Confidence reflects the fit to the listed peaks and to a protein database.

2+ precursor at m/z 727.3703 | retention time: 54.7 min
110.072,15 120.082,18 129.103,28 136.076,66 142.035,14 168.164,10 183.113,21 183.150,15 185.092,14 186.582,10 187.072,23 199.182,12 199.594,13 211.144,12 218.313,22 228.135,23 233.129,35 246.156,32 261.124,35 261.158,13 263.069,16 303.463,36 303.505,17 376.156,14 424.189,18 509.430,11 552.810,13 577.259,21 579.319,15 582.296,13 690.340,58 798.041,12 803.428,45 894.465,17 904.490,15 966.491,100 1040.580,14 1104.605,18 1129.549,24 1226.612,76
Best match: LNPYYILSEDAR [confident, 99%]
Calculated mass: 1452.7249 Da
Precursor mass error: +0.8 ppm
Bond coverage: 7 of 11
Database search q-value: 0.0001
Source protein: Haloacid dehalogenase-like hydrolase domain-containing protein 2 (15010468, Q9VLM9)
Residues: 84-95
Protein's organism: Drosophila melanogaster
Neutral mass: 1452.726 Da
Fragment matches: Y immonium at 136.076 | DA internal at 187.072 | b2 at 228.135 | PY-CO internal at 233.129 | y2 at 246.156 | PY internal at 261.124 | PYY internal at 424.189 | y5 at 577.259 | y6 at 690.340 | y7 at 803.428 | y8 at 966.491 | y9 at 1129.549 | y10 at 1226.612

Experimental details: The sample is from Drosophila melanogaster. Sample details: material: cultured cells; medium: Schneider's Drosophila medium; time: 48 h. For digestion, trypsin was used. Instrument: Q Exactive HF, HCD.